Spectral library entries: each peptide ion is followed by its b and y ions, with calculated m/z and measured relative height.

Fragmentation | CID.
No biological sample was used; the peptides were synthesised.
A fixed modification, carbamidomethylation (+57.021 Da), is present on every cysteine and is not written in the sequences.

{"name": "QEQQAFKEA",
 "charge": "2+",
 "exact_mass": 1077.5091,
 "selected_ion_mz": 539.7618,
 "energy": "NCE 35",
 "masses": [219.10,247.63,258.11,283.15,347.18,347.19,386.17,411.21,430.72,494.26,495.24,514.23,565.30,585.26,693.36,732.33,821.42,860.43,950.46,989.47],
 "heights": [10.5,0.4,13.4,0.1,98.4,98.4,8.1,4.4,1.5,52.4,100.0,7.1,27.2,10.6,13.4,30.9,9.7,17.6,1.2,0.5],
 "annotation": ["y2","y4(2+)","b2","y5(2+)","y6(2+)","y3","b3","y7(2+)","b7(2+)","y4","b8(2+)","b4","y5","b5","y6","b6","y7","b7","y8","b8"]}

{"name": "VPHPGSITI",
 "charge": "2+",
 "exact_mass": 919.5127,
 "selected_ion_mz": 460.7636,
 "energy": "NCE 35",
 "masses": [132.10,197.13,216.12,233.15,288.15,334.19,344.69,346.23,362.70,395.22,411.23,431.24,433.27,488.26,490.29,575.29,587.34,688.38,724.40,789.43,821.45],
 "heights": [4.3,3.3,0.9,57.4,1.4,30.2,4.1,4.3,0.6,78.5,14.2,1.1,2.8,4.9,0.5,7.6,37.0,82.9,3.5,100.0,5.3],
 "annotation": ["y1","b2","b4(2+)","y2","b6(2+)","b3","b7(2+)","y3","y7(2+)","b8(2+)","y8(2+)","b4","y4","b5","y5","b6","y6","b7","y7","b8","y8"]}

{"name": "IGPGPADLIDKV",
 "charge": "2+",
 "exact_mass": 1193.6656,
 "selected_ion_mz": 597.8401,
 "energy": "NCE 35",
 "masses": [171.11,246.18,268.17,325.19,361.21,387.22,422.24,435.75,464.26,474.29,493.28,512.79,539.30,541.30,587.38,608.30,702.40,721.39,773.44,834.47,870.49,927.51,949.50,1024.57,1077.59,1081.59],
 "heights": [0.1,3.0,0.3,1.9,3.3,0.1,0.3,2.1,1.0,2.1,1.0,100.0,2.1,25.4,3.7,0.8,1.7,2.2,0.5,4.5,8.2,3.1,5.0,2.1,0.5,2.4],
 "annotation": ["b2","y2","b3","b4","y3","y7(2+)","b5","y8(2+)","y9(2+)","y4","b6","y10(2+)","b11(2+)","y11(2+)","y5","b7","y6","b8","y7","b9","y8","y9","b10","y10","b11","y11"]}

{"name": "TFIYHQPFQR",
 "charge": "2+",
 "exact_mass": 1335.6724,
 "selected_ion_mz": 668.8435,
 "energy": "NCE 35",
 "masses": [249.12,303.18,338.18,362.21,406.71,444.22,450.25,488.24,517.76,525.27,544.79,547.30,581.79,618.32,662.33,675.36,790.39,812.42,887.44,975.48,1034.51,1088.56,1162.57,1235.63],
 "heights": [19.0,1.7,0.5,15.4,18.2,0.9,3.4,26.6,1.0,4.1,41.5,100.0,1.3,11.6,9.1,31.0,53.3,74.0,2.4,49.2,3.5,11.6,7.7,0.1],
 "annotation": ["b2","y2","y5(2+)","b3","y6(2+)","b7(2+)","y3","y7(2+)","b8(2+)","b4","y8(2+)","y4","b9(2+)","y9(2+)","b5","y5","b6","y6","b7","y7","b8","y8","b9","y9"]}

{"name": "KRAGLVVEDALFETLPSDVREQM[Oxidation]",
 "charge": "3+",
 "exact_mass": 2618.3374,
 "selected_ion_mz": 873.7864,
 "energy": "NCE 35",
 "masses": [263.68,285.20,290.13,294.11,313.21,356.24,362.75,397.18,413.26,423.15,427.27,489.22,520.30,526.35,545.76,576.84,579.26,596.29,625.41,650.37,678.32,724.48,734.34,765.42,790.88,793.35,821.96,826.40,853.53,870.49,880.38,883.92,948.44,968.55,971.52,977.44,1039.59,1047.51,1090.52,1099.10,1104.05,1132.56,1152.67,1163.62,1191.57,1227.65,1246.13,1299.74,1320.61,1428.78,1467.68,1529.83,1580.76,1642.92],
 "heights": [0.2,1.8,1.2,1.3,1.9,3.4,0.7,1.2,1.1,1.8,2.9,5.4,3.3,1.9,7.0,6.5,3.6,4.3,7.1,8.5,13.2,22.1,16.1,20.3,31.3,4.1,95.5,7.0,9.3,0.2,1.9,0.7,3.0,5.4,19.6,100.0,6.4,2.1,10.5,5.9,3.9,5.7,7.8,4.9,12.4,14.9,11.4,2.2,5.7,1.7,5.6,0.9,2.7,0.5],
 "annotation": ["b5(2+)","b2","y4(2+)","y2","b6(2+)","b3","b7(2+)","y6(2+)","b4","y3","b8(2+)","y8(2+)","b10(2+)","b5","y9(2+)","b11(2+)","y4","y10(2+)","b6","b12(2+)","y5","b7","y12(2+)","b14(2+)","y13(2+)","y6","b15(2+)","y14(2+)","b8","b16(2+)","y7","y15(2+)","y16(2+)","b9","b18(2+)","y8","b10","y18(2+)","y9","b20(2+)","y19(2+)","y20(2+)","b11","b21(2+)","y10","b22(2+)","y22(2+)","b12","y11","b13","y12","b14","y13","b15"]}

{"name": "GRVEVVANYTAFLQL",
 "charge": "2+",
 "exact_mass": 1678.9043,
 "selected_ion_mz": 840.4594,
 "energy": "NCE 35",
 "masses": [260.16,313.20,356.21,373.24,413.23,442.24,520.31,541.31,545.29,580.81,591.35,640.38,654.34,692.40,710.88,711.41,774.91,811.95,825.46,855.46,969.50,988.52,1040.54,1089.57,1139.61,1160.61,1238.68,1307.67,1367.72,1420.76,1466.79,1548.82,1622.89],
 "heights": [5.9,1.1,4.1,10.4,2.3,8.1,11.0,17.0,2.7,12.9,15.5,41.8,27.8,19.0,40.3,35.0,100.0,92.0,20.7,6.1,8.8,29.2,11.6,22.2,9.0,41.6,4.2,37.4,1.1,46.4,0.9,0.8,0.2],
 "annotation": ["y2","b3","b7(2+)","y3","b8(2+)","b4","y4","b5","b10(2+)","b11(2+)","y5","b6","b12(2+)","y6","b13(2+)","b7","b14(2+)","y14(2+)","b8","y7","y8","b9","y9","b10","y10","b11","y11","b12","y12","b13","y13","b14","y14"]}

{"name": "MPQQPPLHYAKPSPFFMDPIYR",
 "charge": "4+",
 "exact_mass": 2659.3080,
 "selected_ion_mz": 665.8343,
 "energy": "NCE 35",
 "masses": [226.14,229.10,274.66,332.18,338.18,357.16,431.23,451.27,463.58,465.24,471.23,485.22,492.59,546.77,548.32,573.96,577.96,582.27,582.29,593.29,622.98,623.64,636.81,646.33,679.32,685.33,693.69,694.86,737.36,738.38,749.38,768.73,775.05,784.90,792.41,794.39,860.44,866.43,929.47,933.97,934.96,941.45,991.50,999.49,1057.01,1088.52,1088.56,1092.53,1105.53,1152.59,1163.57,1185.58,1216.61,1243.61,1272.61,1291.66,1369.66,1497.76],
 "heights": [3.0,1.3,6.0,1.4,1.9,3.7,0.5,4.3,1.4,9.6,3.4,8.0,1.3,5.5,100.0,10.0,1.0,5.1,5.1,5.5,25.7,29.0,2.2,14.0,1.4,2.8,3.6,1.1,2.1,6.8,2.2,3.3,1.2,3.4,7.5,20.0,9.8,20.3,1.6,14.6,13.0,16.7,19.0,2.7,4.8,21.7,21.7,0.4,0.4,1.6,1.6,3.8,0.1,0.2,0.6,0.1,2.6,0.3],
 "annotation": ["y3(2+)","b2","y4(2+)","y5(2+)","y2","b3","b11(3+)","y3","b12(3+)","b8(2+)","y7(2+)","b4","b13(3+)","b9(2+)","y4","b15(3+)","y14(3+)","b5","b10(2+)","y9(2+)","b16(3+)","y15(3+)","y10(2+)","b11(2+)","b6","y11(2+)","y17(3+)","b12(2+)","b19(3+)","b13(2+)","y12(2+)","y19(3+)","b20(3+)","y13(2+)","b7","y6","b15(2+)","y14(2+)","b8","b16(2+)","y15(2+)","y7","y16(2+)","b17(2+)","b18(2+)","y8","y18(2+)","b9","b19(2+)","y19(2+)","b10","y9","y20(2+)","b21(2+)","y10","b11","y11","y12"]}

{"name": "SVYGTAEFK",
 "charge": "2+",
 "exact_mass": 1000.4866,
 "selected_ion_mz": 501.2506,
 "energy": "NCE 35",
 "masses": [147.11,187.11,294.18,350.17,407.19,408.20,423.22,457.73,494.26,508.24,579.28,595.31,652.33,708.32,815.39,855.39],
 "heights": [0.2,19.5,3.0,6.8,1.4,27.5,1.5,0.3,2.3,0.2,0.7,2.2,15.4,2.0,100.0,1.2],
 "annotation": ["y1","b2","y2","b3","b4","y7(2+)","y3","y8(2+)","y4","b5","b6","y5","y6","b7","y7","b8"]}

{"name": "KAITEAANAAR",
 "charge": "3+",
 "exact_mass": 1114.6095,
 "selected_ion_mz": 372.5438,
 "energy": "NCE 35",
 "masses": [157.12,159.10,175.12,200.14,207.64,216.12,246.16,251.64,272.16,287.16,307.68,313.22,317.19,343.20,400.22,402.20,414.27,431.24,435.74,458.75,471.26,494.26,502.27,543.31,573.31,614.35,685.39,702.35,799.43,803.40,870.47],
 "heights": [0.7,1.6,4.2,2.0,3.1,27.8,30.5,25.7,8.3,11.6,32.3,7.8,32.8,100.0,28.8,4.5,10.9,84.6,37.0,3.2,4.7,3.0,21.4,29.6,6.5,44.0,14.5,0.4,2.8,0.2,0.3],
 "annotation": ["b3(2+)","y3(2+)","y1","b2","b4(2+)","y4(2+)","y2","y5(2+)","b5(2+)","y6(2+)","b6(2+)","b3","y3","b7(2+)","b8(2+)","y8(2+)","b4","y4","b9(2+)","y9(2+)","b10(2+)","y10(2+)","y5","b5","y6","b6","b7","y7","b8","y8","b9"]}

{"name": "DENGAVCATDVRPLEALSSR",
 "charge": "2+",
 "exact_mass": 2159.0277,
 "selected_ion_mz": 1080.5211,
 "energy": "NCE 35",
 "masses": [349.18,359.12,416.14,462.27,487.18,533.30,564.33,586.25,621.84,662.35,672.37,707.89,746.28,749.85,775.43,814.37,817.31,837.44,872.48,901.46,906.43,918.36,949.95,958.49,993.47,1023.01,1028.58,1033.39,1127.65,1132.46,1242.68,1288.56,1343.73,1385.61,1414.76,1498.70,1574.80,1627.74,1673.86,1698.78,1811.86,1898.89,1985.92],
 "heights": [1.4,0.8,0.9,1.3,1.6,15.1,40.0,4.6,2.2,2.2,2.4,1.0,1.9,0.6,0.9,0.6,2.8,3.9,24.3,5.3,0.2,5.5,1.4,13.5,0.6,78.7,3.2,13.6,100.0,0.8,2.2,6.0,0.4,0.3,0.3,0.7,1.2,8.0,0.6,0.7,0.6,0.3,1.1],
 "annotation": ["y3","b3","b4","y4","b5","y5","y10(2+)","b6","y11(2+)","y6","y12(2+)","y13(2+)","b7","b14(2+)","y7","b15(2+)","b8","y15(2+)","y8","y17(2+)","b17(2+)","b9","b18(2+)","y18(2+)","b19(2+)","y19(2+)","y9","b10","y10","b11","y11","b12","y12","b13","y13","b14","y14","b15","y15","b16","b17","b18","b19"]}